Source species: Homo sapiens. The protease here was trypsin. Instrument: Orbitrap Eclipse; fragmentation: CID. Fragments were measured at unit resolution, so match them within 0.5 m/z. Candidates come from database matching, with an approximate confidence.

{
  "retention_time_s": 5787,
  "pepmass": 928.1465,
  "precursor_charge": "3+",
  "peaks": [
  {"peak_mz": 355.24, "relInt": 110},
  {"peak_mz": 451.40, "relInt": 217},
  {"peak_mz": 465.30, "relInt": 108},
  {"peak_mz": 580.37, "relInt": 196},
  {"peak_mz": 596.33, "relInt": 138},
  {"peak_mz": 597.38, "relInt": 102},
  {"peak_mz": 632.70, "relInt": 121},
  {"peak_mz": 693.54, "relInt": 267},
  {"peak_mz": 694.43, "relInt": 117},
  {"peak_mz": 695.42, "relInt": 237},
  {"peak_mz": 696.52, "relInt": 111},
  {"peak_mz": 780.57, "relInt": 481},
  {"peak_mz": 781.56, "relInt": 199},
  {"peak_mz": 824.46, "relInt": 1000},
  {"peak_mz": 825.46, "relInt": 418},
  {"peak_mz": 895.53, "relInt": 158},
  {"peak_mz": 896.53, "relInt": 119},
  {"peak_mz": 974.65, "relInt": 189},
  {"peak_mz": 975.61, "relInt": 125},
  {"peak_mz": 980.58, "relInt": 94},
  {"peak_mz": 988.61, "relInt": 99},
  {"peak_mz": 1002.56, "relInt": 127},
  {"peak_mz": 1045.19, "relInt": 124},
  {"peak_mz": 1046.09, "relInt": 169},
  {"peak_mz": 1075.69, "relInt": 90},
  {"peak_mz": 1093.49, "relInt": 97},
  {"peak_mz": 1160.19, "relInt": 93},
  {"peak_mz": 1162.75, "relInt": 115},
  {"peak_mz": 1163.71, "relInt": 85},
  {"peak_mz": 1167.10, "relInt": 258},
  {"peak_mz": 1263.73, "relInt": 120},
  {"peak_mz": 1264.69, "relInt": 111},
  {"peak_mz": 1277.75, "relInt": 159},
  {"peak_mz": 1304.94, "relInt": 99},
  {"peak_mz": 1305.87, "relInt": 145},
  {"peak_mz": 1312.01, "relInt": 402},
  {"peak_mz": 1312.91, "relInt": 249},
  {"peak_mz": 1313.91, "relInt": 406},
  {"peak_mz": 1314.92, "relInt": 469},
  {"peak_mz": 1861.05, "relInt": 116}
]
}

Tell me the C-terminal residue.
K, lysine.

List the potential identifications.
[TMTpro]-C[Carbamidomethyl]MVEVPQELETSTGHSLEK[TMTpro] 99%

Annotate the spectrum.
ion	m/z
y1	451.40
b1	465.30
y2	580.37
b2	596.33
y9(2+)	632.70
y3	693.54
y3 iso1	694.43
b3	695.42
b3 iso1	696.52
y4	780.57
y4 iso1	781.56
b4	824.46
b4 iso1	825.46
a5	895.53
y6	974.65
y6 iso1	975.61
y7	1075.69
y8	1162.75
y8 iso1	1163.71
y9	1263.73
y9 iso1	1264.69
b8	1277.75

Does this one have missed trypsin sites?
No missed sites.